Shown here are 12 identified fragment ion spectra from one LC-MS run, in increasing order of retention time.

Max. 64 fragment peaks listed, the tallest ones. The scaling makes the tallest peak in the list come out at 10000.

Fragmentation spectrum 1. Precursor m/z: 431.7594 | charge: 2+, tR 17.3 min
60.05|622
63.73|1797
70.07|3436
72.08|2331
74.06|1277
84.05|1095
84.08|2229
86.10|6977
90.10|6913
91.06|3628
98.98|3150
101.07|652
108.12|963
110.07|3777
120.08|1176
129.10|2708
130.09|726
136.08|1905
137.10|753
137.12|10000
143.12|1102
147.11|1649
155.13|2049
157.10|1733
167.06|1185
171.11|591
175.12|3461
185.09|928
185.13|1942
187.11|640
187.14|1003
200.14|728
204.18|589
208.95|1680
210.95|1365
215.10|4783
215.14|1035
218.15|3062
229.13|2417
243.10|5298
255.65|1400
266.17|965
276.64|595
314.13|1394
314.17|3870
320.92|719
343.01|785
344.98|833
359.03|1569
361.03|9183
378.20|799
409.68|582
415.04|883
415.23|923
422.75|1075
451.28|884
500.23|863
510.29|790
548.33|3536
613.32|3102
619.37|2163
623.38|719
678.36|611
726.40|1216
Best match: K(+8.01)LIADER(+10.01), probability 0.85
Formula: C24[13C]12H65N5[15N]6O12; Mass error: +0.4 ppm; Protein's organism: Drosophila melanogaster; Residues the ladder does not order: A4-D5
Fragment assignments:
86.10 imm. L/I
314.17 y2
613.32 y5
185.13 y1
726.40 y6
84.05 imm. E-H2O
500.23 y4

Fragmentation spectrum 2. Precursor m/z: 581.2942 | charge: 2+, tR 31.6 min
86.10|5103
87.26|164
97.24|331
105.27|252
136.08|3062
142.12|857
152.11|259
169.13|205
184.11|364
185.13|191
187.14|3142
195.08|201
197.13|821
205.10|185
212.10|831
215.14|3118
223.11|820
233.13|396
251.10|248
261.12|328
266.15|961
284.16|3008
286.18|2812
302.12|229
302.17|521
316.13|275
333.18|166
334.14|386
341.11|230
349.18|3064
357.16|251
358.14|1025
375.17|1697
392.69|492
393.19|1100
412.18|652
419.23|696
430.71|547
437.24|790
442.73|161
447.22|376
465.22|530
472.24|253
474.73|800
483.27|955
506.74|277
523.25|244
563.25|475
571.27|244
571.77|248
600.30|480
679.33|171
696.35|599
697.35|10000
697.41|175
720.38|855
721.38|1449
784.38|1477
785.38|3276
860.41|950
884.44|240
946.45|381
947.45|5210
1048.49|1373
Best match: ITSYPQADTR(+10.01), probability 0.99
Formula: C43[13C]6H78N10[15N]4O18; Mass error: +3.2 ppm; Protein's organism: Drosophila melanogaster; Residues the ladder does not order: A7-D8
Fragment assignments:
697.35 y6
947.45 y8
86.10 imm. L/I
187.14 a2
215.14 b2
349.18 y6²⁺
136.08 imm. Y
284.16 b3-H2O
286.18 y2
1048.49 y9
860.41 y7
197.13 b2-H2O
223.11 SY-CO internal
412.18 PQAD internal
430.71 y7²⁺
465.22 y8-H2O²⁺
302.17 b3
600.30 y5
233.13 YP-CO internal
447.22 b4-H2O
261.12 YP internal
472.24 y4
251.10 SY internal
185.13 y1

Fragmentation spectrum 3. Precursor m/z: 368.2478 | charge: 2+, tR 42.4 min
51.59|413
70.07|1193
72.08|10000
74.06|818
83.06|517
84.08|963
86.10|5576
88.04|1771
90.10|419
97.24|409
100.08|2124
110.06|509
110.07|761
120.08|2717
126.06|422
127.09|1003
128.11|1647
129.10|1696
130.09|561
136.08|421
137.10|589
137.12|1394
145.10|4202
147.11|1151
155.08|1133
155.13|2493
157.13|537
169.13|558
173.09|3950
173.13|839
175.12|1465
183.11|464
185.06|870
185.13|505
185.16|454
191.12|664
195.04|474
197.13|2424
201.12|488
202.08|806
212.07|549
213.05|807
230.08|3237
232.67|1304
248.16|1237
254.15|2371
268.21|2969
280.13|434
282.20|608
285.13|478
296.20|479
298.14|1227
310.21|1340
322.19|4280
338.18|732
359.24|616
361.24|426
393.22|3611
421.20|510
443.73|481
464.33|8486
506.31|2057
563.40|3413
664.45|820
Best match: ATVPVIK(+8.01), probability 0.98
Formula: C28[13C]6H62N6[15N]2O9; Mass error: +3.9 ppm; Protein's organism: Drosophila melanogaster; Residues the ladder does not order: P4-V5
Fragment assignments:
72.08 imm. V
464.33 y4
86.10 imm. L/I
145.10 a2
173.09 b2
563.40 y5
268.21 y2
155.13 y1
197.13 VP internal
254.15 b3-H2O
137.12 y1-H2O
310.21 PVI internal
232.67 y4²⁺
70.07 imm. P
155.08 b2-H2O
173.13 TV-CO internal
664.45 y6
74.06 imm. T
359.24 precursor-H2O²⁺
282.20 y5²⁺
169.13 VP-CO internal
201.12 TV internal
296.20 VPV internal
183.11 TV-H2O internal

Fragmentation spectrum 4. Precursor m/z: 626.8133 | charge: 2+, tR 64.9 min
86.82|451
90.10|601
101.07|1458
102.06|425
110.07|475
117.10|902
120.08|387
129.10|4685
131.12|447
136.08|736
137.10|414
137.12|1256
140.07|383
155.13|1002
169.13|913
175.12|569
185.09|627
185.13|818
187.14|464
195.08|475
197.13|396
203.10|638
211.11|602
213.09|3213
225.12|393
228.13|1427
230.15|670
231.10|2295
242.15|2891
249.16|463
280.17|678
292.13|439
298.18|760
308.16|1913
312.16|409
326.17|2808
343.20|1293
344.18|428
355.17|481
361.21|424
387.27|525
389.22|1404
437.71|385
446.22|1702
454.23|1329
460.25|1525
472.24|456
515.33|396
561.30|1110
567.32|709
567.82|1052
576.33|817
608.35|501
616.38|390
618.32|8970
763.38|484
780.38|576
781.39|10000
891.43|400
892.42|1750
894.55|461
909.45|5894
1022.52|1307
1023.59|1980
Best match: ETIQYGTAGFR(+10.01), probability 0.98
Formula: C49[13C]6H83N11[15N]4O18; Mass error: -0.2 ppm; Protein's organism: Drosophila melanogaster; Residues the ladder does not order: E1-T2, G9-F10
Fragment assignments:
781.39 y7
618.32 y6
909.45 y8
213.09 b2-H2O
242.15 IQ internal
326.17 b3-H2O
231.10 b2
892.42 y8-NH3
446.22 y8-H2O²⁺
460.25 y4
101.07 imm. Q
389.22 y3
454.23 b4-H2O
343.20 TIQ internal
561.30 y5
185.13 y1
136.08 imm. Y
203.10 a2
763.38 y7-H2O
472.24 b4
292.13 QY internal
344.18 b3
102.06 a1
891.43 y8-H2O
120.08 imm. F

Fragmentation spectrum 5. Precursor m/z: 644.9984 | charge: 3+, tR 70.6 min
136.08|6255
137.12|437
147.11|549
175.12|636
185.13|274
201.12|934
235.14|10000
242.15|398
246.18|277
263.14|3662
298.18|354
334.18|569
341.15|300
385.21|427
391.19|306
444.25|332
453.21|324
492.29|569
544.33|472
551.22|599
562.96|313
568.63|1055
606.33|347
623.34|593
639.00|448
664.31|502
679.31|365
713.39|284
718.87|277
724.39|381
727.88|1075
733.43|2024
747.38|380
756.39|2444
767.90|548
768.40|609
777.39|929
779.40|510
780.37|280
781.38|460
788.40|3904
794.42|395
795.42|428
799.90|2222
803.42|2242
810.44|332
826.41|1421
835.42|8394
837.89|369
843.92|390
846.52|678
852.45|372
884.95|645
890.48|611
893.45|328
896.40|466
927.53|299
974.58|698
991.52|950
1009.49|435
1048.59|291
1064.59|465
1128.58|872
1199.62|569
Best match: YVASGPSAAHTILINM(+15.99)DR as its M+1 isotope, probability 0.99
Formula: C83H134N24O27S; Protein's organism: Drosophila melanogaster; Residues the ladder does not order: P6-A8, N15-D17
Fragment assignments:
235.14 a2
835.42 y16²⁺
136.08 imm. Y
263.14 b2
756.39 y14²⁺
803.42 y16-CH4SO²⁺
799.90 y15²⁺
826.41 y16-H2O²⁺
727.88 y13²⁺
991.52 y8
777.39 y6
1128.58 y9
884.95 y17²⁺
175.12 y1
890.48 y7
768.40 y15-CH4SO²⁺ isotope
551.22 y4
334.18 b3
1199.62 y10
767.90 y15-CH4SO²⁺
664.31 y5
1064.59 y9-CH4SO
724.39 y14-CH4SO²⁺
747.38 y14-H2O²⁺
927.53 y8-CH4SO
713.39 y6-CH4SO
718.87 y13-H2O²⁺

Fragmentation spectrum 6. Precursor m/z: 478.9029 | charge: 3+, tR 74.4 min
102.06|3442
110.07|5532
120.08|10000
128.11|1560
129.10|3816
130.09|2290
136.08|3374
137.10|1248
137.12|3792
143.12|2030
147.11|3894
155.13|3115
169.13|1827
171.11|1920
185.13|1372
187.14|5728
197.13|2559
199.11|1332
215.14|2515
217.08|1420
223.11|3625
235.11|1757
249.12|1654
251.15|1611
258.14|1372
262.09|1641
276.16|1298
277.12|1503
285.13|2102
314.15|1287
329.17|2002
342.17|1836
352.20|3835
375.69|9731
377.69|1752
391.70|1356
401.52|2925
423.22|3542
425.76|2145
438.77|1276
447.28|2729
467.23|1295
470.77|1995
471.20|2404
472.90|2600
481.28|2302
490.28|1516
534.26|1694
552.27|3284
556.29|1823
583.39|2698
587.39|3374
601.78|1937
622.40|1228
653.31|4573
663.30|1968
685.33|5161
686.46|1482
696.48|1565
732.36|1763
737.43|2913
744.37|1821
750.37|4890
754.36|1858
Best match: TLHFGEPTEFQ(+0.98)K, probability 0.99
Formula: C66H95N15O21; Mass error: +2.9 ppm; Protein's organism: Drosophila melanogaster; Residues the ladder does not order: T1-L2, F4-G5
Fragment assignments:
120.08 imm. F
375.69 y6²⁺
187.14 a2
110.07 imm. H
685.33 b6
750.37 y6
653.31 y5
147.11 y1
352.20 b3
129.10 y1-H2O
423.22 y3
102.06 imm. E
552.27 y4
472.90 precursor-H2O³⁺
197.13 b2-H2O
215.14 b2
471.20 HFGE internal
130.09 y1-NH3
285.13 HF internal
601.78 y10-H2O²⁺
171.11 PT-CO internal
556.29 b5
732.36 y6-H2O
534.26 y4-H2O
249.12 EF-CO internal
251.15 LH internal
277.12 EF internal
258.14 y2-H2O
391.70 b7²⁺
199.11 PT internal
276.16 y2

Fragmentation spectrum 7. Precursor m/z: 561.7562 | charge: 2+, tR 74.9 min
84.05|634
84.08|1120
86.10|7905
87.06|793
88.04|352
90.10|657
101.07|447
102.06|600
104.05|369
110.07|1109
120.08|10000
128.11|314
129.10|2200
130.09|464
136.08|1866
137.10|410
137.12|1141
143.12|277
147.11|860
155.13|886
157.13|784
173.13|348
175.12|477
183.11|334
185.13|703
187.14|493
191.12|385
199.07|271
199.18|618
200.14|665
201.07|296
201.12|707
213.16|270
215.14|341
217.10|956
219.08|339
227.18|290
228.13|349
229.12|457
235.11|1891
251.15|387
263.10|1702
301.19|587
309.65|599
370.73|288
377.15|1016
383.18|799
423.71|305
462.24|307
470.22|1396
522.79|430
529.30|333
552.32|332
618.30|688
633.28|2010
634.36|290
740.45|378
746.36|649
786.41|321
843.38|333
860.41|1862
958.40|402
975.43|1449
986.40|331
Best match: FDNLYSC(+125.05)K(+8.01), probability 0.99
Formula: C44[13C]6H71N9[15N]2O16S; Mass error: +3.2 ppm; Protein's organism: Drosophila melanogaster; Residues the ladder does not order: none
Fragment assignments:
120.08 imm. F
86.10 imm. L/I
633.28 y4
235.11 a2
136.08 imm. Y
860.41 y6
263.10 b2
975.43 y7
470.22 y3
137.12 y1-H2O
377.15 b3
155.13 y1
383.18 y2
87.06 imm. N
200.14 NL-CO internal
746.36 y5
958.40 y7-NH3
88.04 imm. D
228.13 NL internal
843.38 y6-NH3

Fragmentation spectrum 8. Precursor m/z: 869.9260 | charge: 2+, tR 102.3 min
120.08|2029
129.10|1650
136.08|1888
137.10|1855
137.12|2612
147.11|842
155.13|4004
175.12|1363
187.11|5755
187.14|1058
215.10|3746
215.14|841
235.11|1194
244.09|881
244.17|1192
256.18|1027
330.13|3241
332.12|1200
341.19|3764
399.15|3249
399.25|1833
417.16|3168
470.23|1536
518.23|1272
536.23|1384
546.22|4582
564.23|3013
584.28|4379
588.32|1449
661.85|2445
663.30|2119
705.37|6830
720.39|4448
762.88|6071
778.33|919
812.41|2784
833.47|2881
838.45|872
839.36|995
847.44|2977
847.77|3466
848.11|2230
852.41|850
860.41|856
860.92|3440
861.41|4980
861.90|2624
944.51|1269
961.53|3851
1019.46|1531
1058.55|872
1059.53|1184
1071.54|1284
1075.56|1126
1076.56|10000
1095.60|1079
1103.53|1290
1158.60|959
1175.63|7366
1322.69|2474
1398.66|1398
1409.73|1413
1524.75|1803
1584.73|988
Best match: DVDSFVDQLK(+8.01)NEGEK(+8.01), probability 0.99
Formula: C61[13C]12H115N15[15N]4O29; Mass error: -1.0 ppm; Residues the ladder does not order: G13-E14
Fragment assignments:
1076.56 y9
1175.63 y10
705.37 y12²⁺
762.88 y13²⁺
187.11 a2
861.41 precursor-NH3²⁺
546.22 b5-H2O
720.39 y6
584.28 y5
155.13 y1
961.53 y8
341.19 y3
215.10 b2
860.92 precursor-H2O²⁺
399.15 b4-H2O
330.13 b3
417.16 b4
564.23 b5
833.47 y7
812.41 y14²⁺
137.12 y1-H2O
1322.69 y11
661.85 y11²⁺
663.30 b6
120.08 imm. F
1524.75 y13
470.23 y4
1019.46 b9
588.32 y10²⁺
1409.73 y12
1398.66 b12
536.23 a5
944.51 y8-NH3
235.11 SF internal
1059.53 y9-NH3
1584.73 b14
1158.60 y10-NH3
778.33 b7
244.09 DQ internal
1058.55 y9-H2O

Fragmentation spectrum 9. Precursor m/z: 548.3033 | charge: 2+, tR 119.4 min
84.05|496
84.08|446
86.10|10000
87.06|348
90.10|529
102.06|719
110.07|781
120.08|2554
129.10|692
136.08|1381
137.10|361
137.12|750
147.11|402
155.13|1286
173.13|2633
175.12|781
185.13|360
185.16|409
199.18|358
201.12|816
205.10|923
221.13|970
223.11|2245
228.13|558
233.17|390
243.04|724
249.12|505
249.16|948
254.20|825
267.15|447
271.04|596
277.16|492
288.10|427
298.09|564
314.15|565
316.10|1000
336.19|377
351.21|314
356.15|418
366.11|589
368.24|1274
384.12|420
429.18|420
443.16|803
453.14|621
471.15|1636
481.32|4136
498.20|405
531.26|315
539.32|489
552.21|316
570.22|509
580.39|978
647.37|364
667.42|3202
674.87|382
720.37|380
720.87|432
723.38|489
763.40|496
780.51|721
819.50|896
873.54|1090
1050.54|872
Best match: C(+125.05)SLSVLNVK(+8.01), probability 0.99
Formula: C41[13C]6H82N10[15N]2O15S; Mass error: +3.2 ppm; Residues the ladder does not order: C1-S2
Fragment assignments:
86.10 imm. L/I
481.32 y4
667.42 y6
173.13 SL-CO internal
155.13 y1
368.24 y3
316.10 b2
580.39 y5
254.20 y2
201.12 SL internal
137.12 y1-H2O
780.51 y7
298.09 b2-H2O
228.13 LN internal
288.10 a2
429.18 b3
498.20 b4-H2O
87.06 imm. N
351.21 y3-NH3

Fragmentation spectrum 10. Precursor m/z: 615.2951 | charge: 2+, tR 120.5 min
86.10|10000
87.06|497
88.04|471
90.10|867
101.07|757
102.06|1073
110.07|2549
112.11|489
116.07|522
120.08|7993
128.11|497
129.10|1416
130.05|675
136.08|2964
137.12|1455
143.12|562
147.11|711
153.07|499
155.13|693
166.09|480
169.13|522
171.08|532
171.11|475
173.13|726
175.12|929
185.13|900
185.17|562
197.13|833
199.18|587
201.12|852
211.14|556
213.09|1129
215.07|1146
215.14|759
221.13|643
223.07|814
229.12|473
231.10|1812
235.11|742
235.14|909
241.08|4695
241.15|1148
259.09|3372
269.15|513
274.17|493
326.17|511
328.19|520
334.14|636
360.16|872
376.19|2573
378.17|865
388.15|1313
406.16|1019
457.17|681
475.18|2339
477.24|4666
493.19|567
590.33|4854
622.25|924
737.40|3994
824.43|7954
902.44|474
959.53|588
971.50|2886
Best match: (+42.01)-DTFSFLTGSGR, probability 0.85
Formula: C54H80N14O19; Mass error: +2.6 ppm; Protein's organism: Drosophila melanogaster; Residues the ladder does not order: D1-T2, G8-G10
Fragment assignments:
86.10 imm. L/I
120.08 imm. F
824.43 y8
590.33 y6
241.08 b2-H2O
477.24 y5
737.40 y7
259.09 b2
971.50 y9
376.19 y4
475.18 b4-H2O
231.10 a2
388.15 b3-H2O
406.16 b3
175.12 y1
622.25 b5-H2O
378.17 a3
197.13 LT-H2O internal
215.14 LT internal
235.11 FS internal
130.05 a1
493.19 b4
88.04 imm. D

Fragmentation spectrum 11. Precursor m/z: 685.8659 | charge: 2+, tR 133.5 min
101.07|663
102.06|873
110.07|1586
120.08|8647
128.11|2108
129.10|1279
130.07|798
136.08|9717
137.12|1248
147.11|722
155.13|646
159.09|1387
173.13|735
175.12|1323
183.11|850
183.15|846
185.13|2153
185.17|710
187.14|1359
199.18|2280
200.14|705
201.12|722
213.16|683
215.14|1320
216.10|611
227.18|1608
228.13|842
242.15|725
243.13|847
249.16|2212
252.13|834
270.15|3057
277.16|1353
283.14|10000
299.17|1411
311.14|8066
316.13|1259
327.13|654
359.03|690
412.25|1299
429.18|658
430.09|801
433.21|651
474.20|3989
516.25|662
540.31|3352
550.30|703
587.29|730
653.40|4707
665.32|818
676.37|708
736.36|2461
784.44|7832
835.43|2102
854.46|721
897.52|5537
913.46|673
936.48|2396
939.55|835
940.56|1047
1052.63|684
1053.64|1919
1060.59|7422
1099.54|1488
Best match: FYYLMIQLNR(+10.01), probability 0.99
Formula: C59[13C]6H97N11[15N]4O15S; Mass error: +5.9 ppm; Protein's organism: Drosophila melanogaster; Residues the ladder does not order: F1-Y2
Fragment assignments:
283.14 a2
136.08 imm. Y
120.08 imm. F
311.14 b2
784.44 y6
1060.59 y8
897.52 y7
653.40 y5
474.20 b3
540.31 y4
249.16 YL-CO internal
185.13 y1
299.17 y2
277.16 YL internal
412.25 y3
228.13 LN internal
587.29 b4
242.15 IQ internal
200.14 LN-CO internal
101.07 imm. Q
327.13 YY internal

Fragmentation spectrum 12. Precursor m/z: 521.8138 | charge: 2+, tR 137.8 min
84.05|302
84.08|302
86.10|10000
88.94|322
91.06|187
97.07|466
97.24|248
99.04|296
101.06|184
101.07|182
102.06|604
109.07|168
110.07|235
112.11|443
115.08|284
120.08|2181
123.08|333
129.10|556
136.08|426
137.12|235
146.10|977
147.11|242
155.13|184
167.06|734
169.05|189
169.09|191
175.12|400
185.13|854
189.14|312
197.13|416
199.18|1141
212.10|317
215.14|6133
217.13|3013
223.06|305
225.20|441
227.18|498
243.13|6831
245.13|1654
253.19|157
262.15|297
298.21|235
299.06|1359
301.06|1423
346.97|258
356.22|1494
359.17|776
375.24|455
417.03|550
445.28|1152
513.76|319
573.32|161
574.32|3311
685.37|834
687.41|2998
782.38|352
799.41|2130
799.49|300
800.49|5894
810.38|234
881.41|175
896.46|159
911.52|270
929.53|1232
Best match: LELIEFLR(+10.01), probability 0.99
Formula: C43[13C]6H81N7[15N]4O13; Mass error: +3.1 ppm; Protein's organism: Drosophila melanogaster; Residues the ladder does not order: none
Fragment assignments:
86.10 imm. L/I
243.13 b2
215.14 a2
800.49 y6
574.32 y4
687.41 y5
120.08 imm. F
356.22 b3
929.53 y7
445.28 y3
199.18 LI-CO internal
185.13 y1
102.06 imm. E
227.18 LI internal
84.05 imm. E-H2O
911.52 y7-H2O
298.21 y2

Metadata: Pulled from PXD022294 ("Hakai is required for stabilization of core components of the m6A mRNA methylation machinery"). The sample was prepared from Drosophila melanogaster. Recorded for this sample: strain: S2R+; material: cells; silac mix: Hakai knockdown (heavy) vs lacZ control knockdown (light), forward. Proteolysis was carried out with trypsin. Run on Q Exactive Plus, fragmented with HCD.